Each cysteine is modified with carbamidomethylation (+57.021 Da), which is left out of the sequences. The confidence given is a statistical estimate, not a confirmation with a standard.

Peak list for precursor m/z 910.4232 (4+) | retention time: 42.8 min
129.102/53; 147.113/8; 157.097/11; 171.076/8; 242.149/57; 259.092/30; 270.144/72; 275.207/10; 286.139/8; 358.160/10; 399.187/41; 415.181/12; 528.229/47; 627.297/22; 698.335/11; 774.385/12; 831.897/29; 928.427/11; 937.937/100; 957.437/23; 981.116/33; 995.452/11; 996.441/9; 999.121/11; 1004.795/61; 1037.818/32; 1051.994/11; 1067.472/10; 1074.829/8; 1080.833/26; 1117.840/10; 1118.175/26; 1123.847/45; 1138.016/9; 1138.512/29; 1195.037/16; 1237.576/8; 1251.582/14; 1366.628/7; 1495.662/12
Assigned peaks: 147.113 y1+ +K | 275.207 y2+ +K | 774.385 y15++ | 831.897 y16++ +D | 937.937 y18++ +PD | 995.452 y19++ +D | 1051.994 y20++ +L | 1138.016 y22++ +GD | 1195.037 y23++ +N | 1251.582 y24++ +L | 928.427 y27+++ +GSH | 957.437 y28+++ +S | 981.116 y29+++ +A | 1004.795 y30+++ +A | 1037.818 y31+++ +V | 1080.833 y32+++ +E | 1123.847 y33+++ +E | 171.076 b2+ +(+42.01)-AG | 270.144 b3+ +V | 399.187 b4+ +E | 528.229 b5+ +E | 627.297 b6+ +V | 698.335 b7+ +A | 129.102 y1-H2O+ | 242.149 a3+ | 157.097 int(GV) | 259.092 int(EE) | 286.139 int(GVE) | 358.160 int(VEE) | 415.181 int(GVEE)
Proposed sequence: (+42.01)-AGVEEVAASGSHLNGDLDPDDREEGAASTAEEAAKK - 0.99
Formula: C148H236N44O63
Theoretical neutral mass: 3637.6616 Da
Backbone bonds with an ion: 18 of 35
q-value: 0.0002

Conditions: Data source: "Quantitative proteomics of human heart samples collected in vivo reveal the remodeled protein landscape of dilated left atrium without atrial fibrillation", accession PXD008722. The sample derives from Homo sapiens. Experimental condition: material: right atrium biopsy; clinical group: mitral valve regurgitation; fraction: 11. Peptides were produced with trypsin as the protease. Spectra were acquired by HCD fragmentation; the instrument was Q Exactive.